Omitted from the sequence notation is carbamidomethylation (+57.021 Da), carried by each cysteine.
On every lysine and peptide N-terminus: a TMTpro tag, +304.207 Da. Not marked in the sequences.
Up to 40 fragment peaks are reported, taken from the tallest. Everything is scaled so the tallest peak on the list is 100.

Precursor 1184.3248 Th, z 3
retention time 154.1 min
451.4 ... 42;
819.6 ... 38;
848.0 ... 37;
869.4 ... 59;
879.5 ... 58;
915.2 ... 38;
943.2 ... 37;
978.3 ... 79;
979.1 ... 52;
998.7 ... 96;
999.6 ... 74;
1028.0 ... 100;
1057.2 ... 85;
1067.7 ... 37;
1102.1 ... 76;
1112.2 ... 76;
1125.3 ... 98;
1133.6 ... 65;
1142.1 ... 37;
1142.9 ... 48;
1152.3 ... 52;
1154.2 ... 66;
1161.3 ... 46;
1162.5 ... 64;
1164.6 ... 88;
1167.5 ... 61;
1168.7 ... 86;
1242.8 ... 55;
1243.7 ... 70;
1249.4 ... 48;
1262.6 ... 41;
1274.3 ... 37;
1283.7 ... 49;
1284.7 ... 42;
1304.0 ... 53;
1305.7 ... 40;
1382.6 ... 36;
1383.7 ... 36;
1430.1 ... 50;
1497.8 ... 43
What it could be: {"LVPLSAIPGSVVAEVFAVDVDTGMN[Deamidated]AELK": 0.85}
Formula: C148[13C]14H266N32[15N]4O49S | Monoisotopic mass: 3549.9501 Da | Error: +0.7 ppm | Backbone bonds with an ion: 12 of 28 | Protein match: Protocadherin-9 (PCDH9, Q9HC56) | Location: 686-714 | Organism: Homo sapiens | Observed mass: 3549.953 Da | Order not shown by the fragments: L1-I7, P8-E14, F16-A17, G23-M24, N25-A26, E27-L28
Annotated peaks:
m/z 1028.0: b18++
m/z 998.7: b7+
m/z 1168.7: y8+
m/z 978.3: b17++
m/z 999.6: b7+ M+1
m/z 869.4: b15++
m/z 879.5: y5+
m/z 1242.8: b22++
m/z 1430.1: b26++
m/z 1283.7: y9+
m/z 1497.8: y11+
m/z 1284.7: y9+ M+1
m/z 451.4: y1+
m/z 819.6: b14++
m/z 1067.7: y7+
m/z 1382.6: y10+
m/z 1383.7: y10+ M+1

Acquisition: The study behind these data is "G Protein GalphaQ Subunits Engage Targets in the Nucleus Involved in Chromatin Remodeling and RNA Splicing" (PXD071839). The sample was prepared from Homo sapiens. Conditions of this sample: strain: HEK293A; material: cells; extract: streptavidin pulldown of biotinylated proteins; multiplexed conditions: Galphaq(Q209L)-TurboID, Galphaq(wild type)-TurboID, TurboID-CaaX control. Protease: trypsin. The mass spectrometer used was Orbitrap Fusion, with CID as the fragmentation method. Fragment tolerance: 0.5 m/z.